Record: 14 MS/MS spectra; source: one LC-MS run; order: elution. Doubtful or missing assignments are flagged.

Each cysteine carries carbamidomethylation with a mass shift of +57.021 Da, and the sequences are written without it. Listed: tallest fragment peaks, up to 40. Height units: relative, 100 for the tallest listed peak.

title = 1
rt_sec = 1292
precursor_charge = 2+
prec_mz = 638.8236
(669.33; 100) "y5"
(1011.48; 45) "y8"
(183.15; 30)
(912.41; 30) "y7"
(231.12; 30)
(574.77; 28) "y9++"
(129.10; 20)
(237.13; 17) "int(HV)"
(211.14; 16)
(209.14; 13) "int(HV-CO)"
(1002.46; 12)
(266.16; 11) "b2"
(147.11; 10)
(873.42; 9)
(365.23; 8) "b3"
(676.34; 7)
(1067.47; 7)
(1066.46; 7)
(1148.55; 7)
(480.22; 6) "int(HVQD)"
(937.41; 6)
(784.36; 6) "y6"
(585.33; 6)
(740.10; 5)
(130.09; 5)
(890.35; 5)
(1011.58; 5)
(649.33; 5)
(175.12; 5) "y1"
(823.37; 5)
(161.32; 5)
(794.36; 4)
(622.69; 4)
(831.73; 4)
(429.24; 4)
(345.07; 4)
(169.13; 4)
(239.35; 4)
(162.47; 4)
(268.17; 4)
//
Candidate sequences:
  KHVQDPYSFR (firm, 99%)
Elemental formula: C58H85N17O16
Theoretical neutral mass: 1275.6360 Da
Intensity explained: 53%
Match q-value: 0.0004
Organism: Flavobacterium johnsoniae
Order not shown by the fragments: P6-F9

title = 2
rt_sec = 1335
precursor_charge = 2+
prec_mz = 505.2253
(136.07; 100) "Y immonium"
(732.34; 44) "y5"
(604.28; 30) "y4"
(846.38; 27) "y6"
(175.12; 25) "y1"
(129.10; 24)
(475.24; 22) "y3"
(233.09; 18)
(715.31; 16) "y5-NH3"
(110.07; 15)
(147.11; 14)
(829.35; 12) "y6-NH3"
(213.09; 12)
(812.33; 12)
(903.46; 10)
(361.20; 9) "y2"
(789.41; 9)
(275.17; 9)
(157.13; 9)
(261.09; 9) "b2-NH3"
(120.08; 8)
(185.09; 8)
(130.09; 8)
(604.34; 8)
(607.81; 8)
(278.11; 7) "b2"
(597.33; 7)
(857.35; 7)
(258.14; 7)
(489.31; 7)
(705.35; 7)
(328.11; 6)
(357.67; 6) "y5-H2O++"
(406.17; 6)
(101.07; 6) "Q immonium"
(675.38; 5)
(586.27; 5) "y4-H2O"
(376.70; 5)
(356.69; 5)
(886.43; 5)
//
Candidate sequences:
  YNQENWR (firm, 99%)
Elemental formula: C44H60N14O14
Theoretical neutral mass: 1008.4413 Da
Intensity explained: 57%
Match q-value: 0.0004
Organism: Flavobacterium johnsoniae
Order not shown by the fragments: none

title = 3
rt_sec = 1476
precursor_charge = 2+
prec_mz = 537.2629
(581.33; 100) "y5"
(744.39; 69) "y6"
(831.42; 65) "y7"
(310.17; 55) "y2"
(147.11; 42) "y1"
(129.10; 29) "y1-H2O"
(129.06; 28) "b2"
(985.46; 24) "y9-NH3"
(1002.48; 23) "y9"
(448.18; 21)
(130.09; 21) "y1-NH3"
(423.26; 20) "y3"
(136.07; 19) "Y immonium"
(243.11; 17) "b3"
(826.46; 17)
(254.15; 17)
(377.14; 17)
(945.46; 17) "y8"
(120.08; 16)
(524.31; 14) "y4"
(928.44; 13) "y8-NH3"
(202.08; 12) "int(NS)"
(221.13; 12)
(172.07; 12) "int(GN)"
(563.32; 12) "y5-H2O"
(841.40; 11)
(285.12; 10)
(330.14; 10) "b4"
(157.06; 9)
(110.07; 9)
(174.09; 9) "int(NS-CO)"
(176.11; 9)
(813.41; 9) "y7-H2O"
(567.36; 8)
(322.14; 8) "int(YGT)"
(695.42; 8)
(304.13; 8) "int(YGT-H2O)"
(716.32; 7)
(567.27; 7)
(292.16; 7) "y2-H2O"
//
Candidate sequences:
  AGNSYGTLYK (firm, 99%)
Elemental formula: C48H72N12O16
Theoretical neutral mass: 1072.5189 Da
Intensity explained: 78%
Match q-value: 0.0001
Organism: Flavobacterium johnsoniae
Order not shown by the fragments: none
Probably mixed in: FTMQHAVIK (2+), giving 567.36 [y5] | 695.42 [y6] | 716.32 [b6] | 826.46 [y7]

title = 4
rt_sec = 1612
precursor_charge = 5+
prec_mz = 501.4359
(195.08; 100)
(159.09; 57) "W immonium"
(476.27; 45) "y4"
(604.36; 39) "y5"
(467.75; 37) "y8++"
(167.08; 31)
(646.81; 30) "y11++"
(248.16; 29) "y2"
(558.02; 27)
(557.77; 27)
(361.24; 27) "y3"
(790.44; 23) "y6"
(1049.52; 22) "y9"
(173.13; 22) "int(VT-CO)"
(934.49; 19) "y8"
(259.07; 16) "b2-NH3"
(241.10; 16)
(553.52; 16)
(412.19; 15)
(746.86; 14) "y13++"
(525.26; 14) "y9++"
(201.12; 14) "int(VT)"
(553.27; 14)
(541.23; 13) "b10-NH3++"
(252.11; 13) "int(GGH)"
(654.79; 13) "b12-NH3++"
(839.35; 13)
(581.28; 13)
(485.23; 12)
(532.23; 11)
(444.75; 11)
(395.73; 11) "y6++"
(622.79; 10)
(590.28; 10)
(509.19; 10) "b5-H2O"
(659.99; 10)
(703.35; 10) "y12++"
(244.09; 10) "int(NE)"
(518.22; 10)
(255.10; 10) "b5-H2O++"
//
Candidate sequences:
  QM(ox)GGHFVTHSLNEDGSWKDLTK (good, 90%)
Elemental formula: C108H163N31O36S
Theoretical neutral mass: 2502.1598 Da
Intensity explained: 59%
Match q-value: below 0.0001
Organism: Flavobacterium johnsoniae
Order not shown by the fragments: Q1-H9, N12-E13, G15-S16, T21-K22

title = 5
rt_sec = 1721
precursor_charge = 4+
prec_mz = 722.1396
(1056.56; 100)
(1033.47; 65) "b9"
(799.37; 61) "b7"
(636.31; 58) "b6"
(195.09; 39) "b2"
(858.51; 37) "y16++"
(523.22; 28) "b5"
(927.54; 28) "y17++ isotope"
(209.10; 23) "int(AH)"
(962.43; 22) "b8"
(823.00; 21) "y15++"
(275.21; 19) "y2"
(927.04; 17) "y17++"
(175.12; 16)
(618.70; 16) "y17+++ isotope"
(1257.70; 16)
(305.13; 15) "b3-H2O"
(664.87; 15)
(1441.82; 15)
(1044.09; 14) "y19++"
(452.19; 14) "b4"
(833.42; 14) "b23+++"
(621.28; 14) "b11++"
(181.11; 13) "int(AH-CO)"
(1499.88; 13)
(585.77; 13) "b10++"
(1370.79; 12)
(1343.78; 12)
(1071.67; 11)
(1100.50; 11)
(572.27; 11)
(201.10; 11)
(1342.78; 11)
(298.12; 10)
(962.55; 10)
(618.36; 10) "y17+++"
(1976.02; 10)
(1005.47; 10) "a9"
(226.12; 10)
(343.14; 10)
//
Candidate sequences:
  HGQEAIYYAHAGAGELHLRPVLNLKK (good, 90%)
Elemental formula: C131H205N39O35
Theoretical neutral mass: 2884.5460 Da
Intensity explained: 64%
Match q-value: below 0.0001
Organism: Flavobacterium johnsoniae
Order not shown by the fragments: H1-G2, Q3-E4, G12-N23

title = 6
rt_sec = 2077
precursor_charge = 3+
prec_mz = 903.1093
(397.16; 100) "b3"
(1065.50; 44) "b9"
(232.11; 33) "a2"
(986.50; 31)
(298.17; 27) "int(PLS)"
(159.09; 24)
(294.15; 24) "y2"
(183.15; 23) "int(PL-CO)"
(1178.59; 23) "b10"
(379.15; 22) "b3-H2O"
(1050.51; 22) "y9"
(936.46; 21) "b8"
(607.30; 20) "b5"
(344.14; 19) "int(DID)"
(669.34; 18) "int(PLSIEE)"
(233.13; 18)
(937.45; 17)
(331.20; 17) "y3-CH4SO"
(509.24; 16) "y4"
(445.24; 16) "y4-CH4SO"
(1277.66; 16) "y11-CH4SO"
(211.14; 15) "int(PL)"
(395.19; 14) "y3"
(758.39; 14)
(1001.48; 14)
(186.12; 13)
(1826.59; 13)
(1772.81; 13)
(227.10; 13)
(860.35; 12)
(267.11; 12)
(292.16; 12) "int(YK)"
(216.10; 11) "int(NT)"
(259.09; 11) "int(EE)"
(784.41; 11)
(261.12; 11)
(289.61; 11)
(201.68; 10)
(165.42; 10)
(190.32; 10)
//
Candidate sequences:
  CVHPLSIEEISTYKDIDVVNTM(ox)K (good, 90%)
Elemental formula: C117H191N29O40S2
Theoretical neutral mass: 2706.3245 Da
Intensity explained: 67%
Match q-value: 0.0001
Organism: Flavobacterium johnsoniae
Order not shown by the fragments: C1-H3, P4-L5, S6-E8, S11-K14, D15-V19, M22-K23

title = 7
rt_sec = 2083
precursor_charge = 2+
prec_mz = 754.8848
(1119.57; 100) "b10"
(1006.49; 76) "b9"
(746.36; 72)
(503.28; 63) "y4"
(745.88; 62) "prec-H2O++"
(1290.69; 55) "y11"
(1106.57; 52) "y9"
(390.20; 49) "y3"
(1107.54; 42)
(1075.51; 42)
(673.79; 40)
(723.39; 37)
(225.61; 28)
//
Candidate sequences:
  AM(ox)ALETM(ox)LLLDQK (good, 90%)
Elemental formula: C64H113N15O22S2
Theoretical neutral mass: 1507.7626 Da
Intensity explained: 64%
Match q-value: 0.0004
Organism: Flavobacterium johnsoniae
Order not shown by the fragments: A1-M2, A3-L4, E5-L9, D11-K13

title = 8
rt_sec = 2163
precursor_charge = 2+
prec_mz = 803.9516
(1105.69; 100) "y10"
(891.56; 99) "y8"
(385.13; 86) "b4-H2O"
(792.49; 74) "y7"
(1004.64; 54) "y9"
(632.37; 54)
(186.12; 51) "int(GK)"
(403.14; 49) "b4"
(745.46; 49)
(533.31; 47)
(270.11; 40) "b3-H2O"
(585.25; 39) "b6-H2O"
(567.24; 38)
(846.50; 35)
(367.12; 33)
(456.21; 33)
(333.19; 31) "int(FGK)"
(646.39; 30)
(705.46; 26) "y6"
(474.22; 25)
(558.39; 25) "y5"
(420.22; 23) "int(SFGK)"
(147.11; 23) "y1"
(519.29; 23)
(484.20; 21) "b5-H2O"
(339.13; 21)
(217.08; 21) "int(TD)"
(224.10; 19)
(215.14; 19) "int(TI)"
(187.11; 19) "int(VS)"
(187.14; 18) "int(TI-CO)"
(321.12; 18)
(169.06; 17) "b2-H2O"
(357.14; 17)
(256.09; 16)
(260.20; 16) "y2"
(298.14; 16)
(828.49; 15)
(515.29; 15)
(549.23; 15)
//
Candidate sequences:
  EGTDVTIVSFGKIIK (firm, 99%)
Elemental formula: C73H123N17O23
Theoretical neutral mass: 1605.8978 Da
Intensity explained: 62%
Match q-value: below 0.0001
Organism: Flavobacterium johnsoniae
Order not shown by the fragments: E1-D4, G11-I13

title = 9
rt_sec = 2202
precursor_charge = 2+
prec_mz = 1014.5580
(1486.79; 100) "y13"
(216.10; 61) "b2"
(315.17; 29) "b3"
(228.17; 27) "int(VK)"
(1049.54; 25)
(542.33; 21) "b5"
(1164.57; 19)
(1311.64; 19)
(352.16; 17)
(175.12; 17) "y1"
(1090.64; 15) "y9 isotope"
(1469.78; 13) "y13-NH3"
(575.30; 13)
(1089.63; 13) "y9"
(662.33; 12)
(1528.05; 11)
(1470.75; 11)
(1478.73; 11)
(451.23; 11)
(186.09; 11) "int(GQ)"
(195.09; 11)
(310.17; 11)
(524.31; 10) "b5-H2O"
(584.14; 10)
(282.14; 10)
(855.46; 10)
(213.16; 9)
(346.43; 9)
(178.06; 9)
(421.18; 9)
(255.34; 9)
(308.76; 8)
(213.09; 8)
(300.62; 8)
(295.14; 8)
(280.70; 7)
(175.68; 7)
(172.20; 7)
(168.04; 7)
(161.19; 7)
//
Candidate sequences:
  SQVKVPGQDSFIILNNIR (good, 90%)
Elemental formula: C90H150N26O27
Theoretical neutral mass: 2027.1164 Da
Intensity explained: 50%
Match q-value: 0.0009
Organism: Flavobacterium johnsoniae
Order not shown by the fragments: S1-Q2, K4-V5, P6-D9, S10-I17

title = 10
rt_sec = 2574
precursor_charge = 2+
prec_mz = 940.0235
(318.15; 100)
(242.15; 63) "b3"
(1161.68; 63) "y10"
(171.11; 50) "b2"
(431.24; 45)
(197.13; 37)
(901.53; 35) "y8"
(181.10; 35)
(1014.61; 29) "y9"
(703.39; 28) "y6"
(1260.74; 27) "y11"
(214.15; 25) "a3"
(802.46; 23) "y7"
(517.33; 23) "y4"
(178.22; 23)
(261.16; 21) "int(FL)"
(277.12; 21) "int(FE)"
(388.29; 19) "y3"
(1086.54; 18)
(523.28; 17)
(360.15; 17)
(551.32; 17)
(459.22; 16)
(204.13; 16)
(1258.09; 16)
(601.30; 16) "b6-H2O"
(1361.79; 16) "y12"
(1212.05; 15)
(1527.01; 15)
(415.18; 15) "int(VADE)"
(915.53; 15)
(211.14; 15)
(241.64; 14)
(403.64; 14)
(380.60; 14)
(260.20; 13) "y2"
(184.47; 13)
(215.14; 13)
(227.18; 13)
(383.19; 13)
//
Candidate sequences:
  VAAFETVFLVVADEKLK (firm, 99%)
Elemental formula: C89H143N19O25
Theoretical neutral mass: 1878.0503 Da
Intensity explained: 49%
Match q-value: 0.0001
Organism: Flavobacterium johnsoniae
Order not shown by the fragments: V1-A2, F4-E5, A12-D13, L16-K17

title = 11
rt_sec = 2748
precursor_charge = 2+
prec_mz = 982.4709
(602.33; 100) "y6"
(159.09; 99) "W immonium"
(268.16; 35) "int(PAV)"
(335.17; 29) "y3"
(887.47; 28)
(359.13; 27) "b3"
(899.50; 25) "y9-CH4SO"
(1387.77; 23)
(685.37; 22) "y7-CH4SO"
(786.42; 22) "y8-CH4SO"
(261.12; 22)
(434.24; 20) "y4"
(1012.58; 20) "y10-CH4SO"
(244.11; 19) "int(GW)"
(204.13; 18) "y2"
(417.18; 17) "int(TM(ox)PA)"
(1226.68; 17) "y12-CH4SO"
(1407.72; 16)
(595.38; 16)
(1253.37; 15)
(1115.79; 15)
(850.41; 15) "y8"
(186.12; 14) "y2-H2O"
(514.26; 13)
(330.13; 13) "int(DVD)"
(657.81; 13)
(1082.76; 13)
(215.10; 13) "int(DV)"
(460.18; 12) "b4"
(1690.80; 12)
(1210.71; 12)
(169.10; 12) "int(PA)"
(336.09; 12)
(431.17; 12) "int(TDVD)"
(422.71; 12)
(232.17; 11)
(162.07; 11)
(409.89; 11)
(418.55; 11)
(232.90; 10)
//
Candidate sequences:
  DGWTDVDVIITM(ox)PAVMGK (good, 90%)
Elemental formula: C86H138N20O28S2
Theoretical neutral mass: 1962.9431 Da
Intensity explained: 67%
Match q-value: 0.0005
Organism: Flavobacterium johnsoniae
Order not shown by the fragments: D1-W3, D5-I10, T11-M12, P13-A14, G17-K18

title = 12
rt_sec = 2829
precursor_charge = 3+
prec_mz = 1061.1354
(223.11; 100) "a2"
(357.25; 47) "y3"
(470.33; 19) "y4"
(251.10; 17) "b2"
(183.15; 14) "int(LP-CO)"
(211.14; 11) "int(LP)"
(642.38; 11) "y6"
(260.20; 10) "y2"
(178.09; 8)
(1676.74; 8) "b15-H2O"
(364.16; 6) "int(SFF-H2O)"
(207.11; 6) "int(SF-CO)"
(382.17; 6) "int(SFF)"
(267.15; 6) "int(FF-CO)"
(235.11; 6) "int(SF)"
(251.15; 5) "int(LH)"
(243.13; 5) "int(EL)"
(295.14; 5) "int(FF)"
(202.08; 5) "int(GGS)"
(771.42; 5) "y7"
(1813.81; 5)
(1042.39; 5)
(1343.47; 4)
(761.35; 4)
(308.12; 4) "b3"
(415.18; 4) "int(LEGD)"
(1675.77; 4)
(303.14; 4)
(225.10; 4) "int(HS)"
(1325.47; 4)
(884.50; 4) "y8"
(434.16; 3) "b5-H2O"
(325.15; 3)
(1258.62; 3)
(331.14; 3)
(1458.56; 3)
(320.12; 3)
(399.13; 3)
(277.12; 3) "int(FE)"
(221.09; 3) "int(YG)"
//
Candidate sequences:
  SYGGSFFSFFELHSTDDDEELEGDLPLK (good, 90%)
Elemental formula: C144H201N31O51
Theoretical neutral mass: 3180.4088 Da
Intensity explained: 85%
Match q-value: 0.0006
Organism: Flavobacterium johnsoniae
Order not shown by the fragments: S1-Y2, G4-E20, G23-D24, L27-K28

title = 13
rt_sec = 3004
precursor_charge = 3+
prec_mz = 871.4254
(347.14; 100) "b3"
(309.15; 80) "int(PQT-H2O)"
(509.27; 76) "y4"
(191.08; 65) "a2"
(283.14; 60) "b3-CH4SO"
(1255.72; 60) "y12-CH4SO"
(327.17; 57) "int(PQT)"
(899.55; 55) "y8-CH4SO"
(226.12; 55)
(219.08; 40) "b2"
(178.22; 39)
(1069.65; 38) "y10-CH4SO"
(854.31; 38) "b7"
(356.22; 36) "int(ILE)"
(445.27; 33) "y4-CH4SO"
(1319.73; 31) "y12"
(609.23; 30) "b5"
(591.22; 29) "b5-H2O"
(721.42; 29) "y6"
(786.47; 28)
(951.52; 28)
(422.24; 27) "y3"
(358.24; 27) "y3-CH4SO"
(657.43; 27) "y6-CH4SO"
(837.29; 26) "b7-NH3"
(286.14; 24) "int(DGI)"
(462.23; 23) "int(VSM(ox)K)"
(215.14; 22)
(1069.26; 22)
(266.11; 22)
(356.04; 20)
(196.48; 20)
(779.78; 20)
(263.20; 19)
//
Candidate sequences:
  M(ox)AQFDMNPQTIADGILELVSM(ox)KK (good, 90%)
Elemental formula: C112H186N28O37S3
Theoretical neutral mass: 2611.2696 Da
Intensity explained: 77%
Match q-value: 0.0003
Organism: Flavobacterium johnsoniae
Order not shown by the fragments: M1-A2, F4-D5, M6-N7, P8-I11, A12-E17, L18-V19, M21-K23

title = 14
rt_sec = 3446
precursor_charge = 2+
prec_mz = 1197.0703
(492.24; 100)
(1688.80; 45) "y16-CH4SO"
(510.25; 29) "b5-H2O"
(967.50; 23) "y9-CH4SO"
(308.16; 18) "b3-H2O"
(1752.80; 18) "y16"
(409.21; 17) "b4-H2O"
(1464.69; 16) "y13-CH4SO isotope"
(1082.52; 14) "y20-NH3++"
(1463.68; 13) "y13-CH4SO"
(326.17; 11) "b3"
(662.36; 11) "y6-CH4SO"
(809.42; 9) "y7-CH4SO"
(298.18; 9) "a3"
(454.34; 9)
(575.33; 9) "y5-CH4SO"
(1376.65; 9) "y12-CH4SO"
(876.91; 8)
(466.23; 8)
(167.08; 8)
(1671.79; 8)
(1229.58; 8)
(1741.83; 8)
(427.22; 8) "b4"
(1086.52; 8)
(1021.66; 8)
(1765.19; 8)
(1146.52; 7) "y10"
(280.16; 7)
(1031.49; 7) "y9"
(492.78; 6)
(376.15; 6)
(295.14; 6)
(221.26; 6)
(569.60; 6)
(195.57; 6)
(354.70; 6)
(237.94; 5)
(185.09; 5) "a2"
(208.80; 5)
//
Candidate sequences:
  (pyro)-QTITTLPGASFFDSAFSFGM(ox)IR (tentative, 60%)
  other (tentative, 40%)

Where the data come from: Sample source (organism): Flavobacterium johnsoniae UW101. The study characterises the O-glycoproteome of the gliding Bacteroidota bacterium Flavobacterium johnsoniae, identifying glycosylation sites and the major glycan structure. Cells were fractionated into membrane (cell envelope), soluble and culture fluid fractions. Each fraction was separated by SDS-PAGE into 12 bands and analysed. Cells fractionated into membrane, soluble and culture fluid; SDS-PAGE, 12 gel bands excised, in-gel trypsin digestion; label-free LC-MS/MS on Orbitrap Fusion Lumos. Experimental condition: strain: UW101; material: soluble fraction; extract: SDS-PAGE gel bands, trypsin digest. For digestion, trypsin was used. Which instrument? Orbitrap Fusion Lumos.